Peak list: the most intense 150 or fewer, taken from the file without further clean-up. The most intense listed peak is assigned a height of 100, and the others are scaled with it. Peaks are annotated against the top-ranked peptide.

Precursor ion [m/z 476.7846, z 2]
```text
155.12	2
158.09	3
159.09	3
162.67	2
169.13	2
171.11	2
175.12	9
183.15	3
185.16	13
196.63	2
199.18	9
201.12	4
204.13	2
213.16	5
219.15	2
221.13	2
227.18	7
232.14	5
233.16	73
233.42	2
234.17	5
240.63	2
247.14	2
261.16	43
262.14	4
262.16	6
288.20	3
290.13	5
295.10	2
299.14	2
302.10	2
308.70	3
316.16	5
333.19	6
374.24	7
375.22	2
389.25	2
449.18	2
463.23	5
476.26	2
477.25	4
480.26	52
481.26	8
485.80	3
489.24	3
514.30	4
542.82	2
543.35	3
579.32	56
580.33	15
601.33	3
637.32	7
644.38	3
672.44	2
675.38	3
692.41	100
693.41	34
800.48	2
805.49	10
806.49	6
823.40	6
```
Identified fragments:
158.09 → y1-NH3
175.12 → y1
185.16 → LV-CO internal
199.18 → LL-CO internal
213.16 → LV internal
219.15 → VF-CO internal
227.18 → LL internal
232.14 → y2
233.16 → a2
234.17 → a2 isotope
240.63 → y4++
247.14 → VF internal
261.16 → b2
262.16 → b2 isotope
316.16 → y3-NH3
333.19 → y3
374.24 → b3
463.23 → y4-NH3
480.26 → y4
481.26 → y4 isotope
579.32 → y5
580.33 → y5 isotope
675.38 → y6-NH3
692.41 → y6
693.41 → y6 isotope
805.49 → y7
806.49 → y7 isotope
Sequences that fit:
#1 FLLVFTGR (confident)
Precursor error: +0.5 ppm | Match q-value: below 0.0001 | Taxon: Aquifex aeolicus | Measured neutral mass: 951.555 Da | Order not fixed by the main ion series: none

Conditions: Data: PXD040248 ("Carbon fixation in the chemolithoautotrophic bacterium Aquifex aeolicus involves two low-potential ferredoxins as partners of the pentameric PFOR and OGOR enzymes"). The sample analysed here came from Aquifex aeolicus. Sample conditions: strain: VF5; material: cells; medium: SME mineral medium with thiosulfate under H2/CO2; time: late exponential phase; extract: total protein extract (5% SDS), S-Trap digestion. The enzyme used for digestion was trypsin. Fragmentation by HCD; spectra measured on Q Exactive.